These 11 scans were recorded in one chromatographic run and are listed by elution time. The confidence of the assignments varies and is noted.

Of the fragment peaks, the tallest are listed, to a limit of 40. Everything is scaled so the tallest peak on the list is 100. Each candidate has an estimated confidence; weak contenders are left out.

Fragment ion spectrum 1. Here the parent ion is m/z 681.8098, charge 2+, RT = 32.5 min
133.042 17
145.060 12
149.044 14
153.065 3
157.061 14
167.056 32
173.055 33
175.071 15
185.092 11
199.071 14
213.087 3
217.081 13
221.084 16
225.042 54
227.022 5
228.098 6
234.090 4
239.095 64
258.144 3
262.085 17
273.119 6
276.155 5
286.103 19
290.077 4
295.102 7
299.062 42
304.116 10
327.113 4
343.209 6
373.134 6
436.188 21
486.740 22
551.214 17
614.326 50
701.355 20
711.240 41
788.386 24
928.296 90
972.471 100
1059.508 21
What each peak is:
b2-18: 157.061
b2: 175.071
b3-18: 286.103
b3: 304.116
y3: 343.209
b4-18: 373.134
y10^2: 486.740
y6: 614.326
y7: 701.355
y8: 788.386
y10: 972.471
y11: 1059.508
ID: SSESPSSSPSSPAR (0.99)
PTMs: none
Species: Homo sapiens
Stretches of unproven order: P5-S6, P9-S11, P12-R14

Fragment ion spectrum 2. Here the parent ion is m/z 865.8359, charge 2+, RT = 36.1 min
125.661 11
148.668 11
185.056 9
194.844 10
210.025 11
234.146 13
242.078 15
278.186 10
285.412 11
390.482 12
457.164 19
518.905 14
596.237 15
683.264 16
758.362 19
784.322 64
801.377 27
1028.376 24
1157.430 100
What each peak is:
b2-18: 185.056
y2: 234.146
b3-18: 242.078
b5-18: 457.164
y5: 596.237
y6: 683.264
y7: 784.322
y9: 1028.376
y10: 1157.430
ID: DSGSQVEEDTSC[Carbamidomethyl]SDSK (0.90)
PTMs: carbamidomethylation on C12
Species: Homo sapiens
Stretches of unproven order: D1-V6, E8-D9, C12-D14, S15-K16

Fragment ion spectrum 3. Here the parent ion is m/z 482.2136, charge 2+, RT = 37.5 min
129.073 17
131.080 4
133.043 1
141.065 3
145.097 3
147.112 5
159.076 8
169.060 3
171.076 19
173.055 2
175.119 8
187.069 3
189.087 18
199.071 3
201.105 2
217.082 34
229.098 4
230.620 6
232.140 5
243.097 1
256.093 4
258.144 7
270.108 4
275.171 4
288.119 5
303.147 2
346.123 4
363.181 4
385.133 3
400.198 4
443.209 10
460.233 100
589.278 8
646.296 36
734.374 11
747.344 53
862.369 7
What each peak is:
int TG-28: 131.080
int TG-18: 141.065
int TG: 159.076
int GE-18: 169.060
y1: 175.119
int GE: 187.069
a2: 189.087
b2-18: 199.071
int PM-28: 201.105
b2: 217.082
int PM: 229.098
y4^2: 230.620
y2: 232.140
int TGE-18: 270.108
int TGE: 288.119
y3: 363.181
y4-17: 443.209
y4: 460.233
y5: 589.278
y6: 646.296
y7: 747.344
y8: 862.369
ID: TDTGEPMGR (0.99)
PTMs: none
Species: Homo sapiens
Stretches of unproven order: none

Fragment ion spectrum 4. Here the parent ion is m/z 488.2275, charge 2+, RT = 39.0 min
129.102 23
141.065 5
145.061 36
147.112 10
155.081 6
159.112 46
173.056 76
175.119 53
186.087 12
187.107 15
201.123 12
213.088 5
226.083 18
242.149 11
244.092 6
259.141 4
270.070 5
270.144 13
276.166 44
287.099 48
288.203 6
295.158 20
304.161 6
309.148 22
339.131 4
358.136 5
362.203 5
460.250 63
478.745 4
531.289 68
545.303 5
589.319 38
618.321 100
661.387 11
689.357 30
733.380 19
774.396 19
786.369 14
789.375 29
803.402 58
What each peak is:
a2: 145.061
b2: 173.056
y1: 175.119
y2: 304.161
b4: 358.136
y5: 618.321
y7-17: 786.369
y7: 803.402
ID: GDQGEKGER (0.95)
PTMs: none
Species: Homo sapiens
Stretches of unproven order: G1-D2, Q3-G4, E5-G7

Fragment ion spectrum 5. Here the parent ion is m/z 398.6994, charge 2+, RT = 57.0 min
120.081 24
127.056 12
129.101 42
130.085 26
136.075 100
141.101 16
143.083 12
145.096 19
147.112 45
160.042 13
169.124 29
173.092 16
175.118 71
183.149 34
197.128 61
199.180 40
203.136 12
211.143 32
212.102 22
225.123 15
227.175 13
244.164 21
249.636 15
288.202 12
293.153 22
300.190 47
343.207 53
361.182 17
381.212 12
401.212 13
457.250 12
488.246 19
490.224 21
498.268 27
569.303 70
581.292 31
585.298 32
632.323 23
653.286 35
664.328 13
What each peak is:
y1: 175.118
a2: 197.128
b2: 225.123
y3: 343.207
y4: 457.250
ID: [Gln->pyro-Glu]-QLDNPAR (0.70)

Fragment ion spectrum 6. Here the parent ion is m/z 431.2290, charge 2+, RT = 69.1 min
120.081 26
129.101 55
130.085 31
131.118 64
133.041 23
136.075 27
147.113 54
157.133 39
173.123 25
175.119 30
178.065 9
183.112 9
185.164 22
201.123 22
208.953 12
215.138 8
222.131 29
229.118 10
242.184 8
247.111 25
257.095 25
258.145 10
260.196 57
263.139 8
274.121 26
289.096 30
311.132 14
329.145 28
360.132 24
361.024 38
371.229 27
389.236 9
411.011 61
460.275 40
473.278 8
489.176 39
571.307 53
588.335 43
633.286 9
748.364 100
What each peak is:
y1-18: 129.101
y1-17: 130.085
C(cam) immonium: 133.041
y1: 147.113
y4-17^2: 222.131
y2-18: 242.184
y2: 260.196
b2: 274.121
int QAE-18: 311.132
int QAE: 329.145
int C[Carbamidomethyl]QA: 360.132
y3-18: 371.229
y3: 389.236
y4: 460.275
int C[Carbamidomethyl]QAE: 489.176
y5-17: 571.307
y5: 588.335
y6: 748.364
ID: LC[Carbamidomethyl]QAELK (0.99)
PTMs: carbamidomethylation on C2
Species: Homo sapiens
Stretches of unproven order: none

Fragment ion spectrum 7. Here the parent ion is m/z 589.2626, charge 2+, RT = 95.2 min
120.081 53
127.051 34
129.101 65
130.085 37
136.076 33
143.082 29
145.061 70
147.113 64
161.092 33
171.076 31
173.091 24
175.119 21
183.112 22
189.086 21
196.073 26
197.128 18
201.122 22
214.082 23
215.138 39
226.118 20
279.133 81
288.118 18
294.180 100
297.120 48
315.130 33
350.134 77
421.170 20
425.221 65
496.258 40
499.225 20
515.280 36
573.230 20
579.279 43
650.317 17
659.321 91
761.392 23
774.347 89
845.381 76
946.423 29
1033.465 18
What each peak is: none
ID: no peptide assigned

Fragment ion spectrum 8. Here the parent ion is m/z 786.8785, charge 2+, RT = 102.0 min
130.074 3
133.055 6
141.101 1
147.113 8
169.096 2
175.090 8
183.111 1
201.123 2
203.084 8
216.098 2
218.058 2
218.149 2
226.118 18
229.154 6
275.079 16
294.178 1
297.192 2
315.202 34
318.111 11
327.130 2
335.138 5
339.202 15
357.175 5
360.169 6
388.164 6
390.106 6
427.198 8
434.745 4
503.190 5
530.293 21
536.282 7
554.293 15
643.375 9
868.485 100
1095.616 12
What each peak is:
int PA-28: 141.101
y1: 147.113
int PA: 169.096
a2: 175.090
y2-17: 201.123
b2: 203.084
int SQ: 216.098
int C[Carbamidomethyl]G: 218.058
y2: 218.149
int PQ: 226.118
int C[Carbamidomethyl]GG: 275.079
y3-18: 297.192
y3: 315.202
b3: 318.111
int LPQ: 339.202
int C[Carbamidomethyl]GGL: 388.164
int DC[Carbamidomethyl]GG: 390.106
y8^2: 434.745
y5: 530.293
int PQISQ: 554.293
y6: 643.375
y8: 868.485
y11: 1095.616
ID: MADC[Carbamidomethyl]GGLPQISQPAK (0.99)
PTMs: carbamidomethylation on C4
Species: Homo sapiens
Stretches of unproven order: M1-A2, G5-L7, P8-Q9, S11-Q12

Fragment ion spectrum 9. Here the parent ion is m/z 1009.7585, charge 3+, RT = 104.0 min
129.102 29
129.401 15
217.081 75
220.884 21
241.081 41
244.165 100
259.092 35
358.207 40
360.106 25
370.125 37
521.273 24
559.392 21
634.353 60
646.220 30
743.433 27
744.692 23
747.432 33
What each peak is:
y1-18: 129.102
int SE: 217.081
b2-18: 241.081
y2: 244.165
b2: 259.092
y3: 358.207
b3-18: 370.125
y4: 521.273
y5: 634.353
b5: 646.220
y6: 747.432
ID: EEEEEEQISESESEDEENEIIYNPK (0.90)
PTMs: none
Species: Homo sapiens
Stretches of unproven order: E6-E19, P24-K25

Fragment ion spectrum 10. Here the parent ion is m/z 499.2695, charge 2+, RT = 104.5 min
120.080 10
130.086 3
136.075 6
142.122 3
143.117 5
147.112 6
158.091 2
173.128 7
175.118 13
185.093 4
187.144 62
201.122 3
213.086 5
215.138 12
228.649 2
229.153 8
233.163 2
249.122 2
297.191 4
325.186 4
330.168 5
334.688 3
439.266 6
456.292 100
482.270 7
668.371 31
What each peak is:
y1-17: 158.091
y1: 175.118
int DP-28: 185.093
a2: 187.144
int DP: 213.086
b2: 215.138
y4^2: 228.649
b3: 330.168
y6^2: 334.688
y4-17: 439.266
y4: 456.292
y6: 668.371
ID: TLDPDPAIR (0.95)
PTMs: none
Species: Homo sapiens
Stretches of unproven order: T1-L2, P4-D5, P6-I8

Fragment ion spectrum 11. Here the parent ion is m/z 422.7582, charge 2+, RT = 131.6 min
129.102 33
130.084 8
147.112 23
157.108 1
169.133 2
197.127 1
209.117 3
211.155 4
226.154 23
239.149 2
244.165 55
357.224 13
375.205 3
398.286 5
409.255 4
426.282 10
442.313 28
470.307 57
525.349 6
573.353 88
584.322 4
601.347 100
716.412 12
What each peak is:
y1-18: 129.102
y1-17: 130.084
y1: 147.112
y2-18: 226.154
b2-17: 239.149
y2: 244.165
b3: 357.224
y3: 375.205
a4: 442.313
b4: 470.307
a5: 573.353
b5-17: 584.322
b5: 601.347
ID: RVTIMPK (0.99)
PTMs: none
Stretches of unproven order: R1-T3

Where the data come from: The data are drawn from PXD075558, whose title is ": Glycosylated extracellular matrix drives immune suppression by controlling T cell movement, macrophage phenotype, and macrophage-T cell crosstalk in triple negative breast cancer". Source species: Homo sapiens. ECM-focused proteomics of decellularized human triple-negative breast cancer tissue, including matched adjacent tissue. Proteolysis was carried out with trypsin. Acquisition was done on Q Exactive.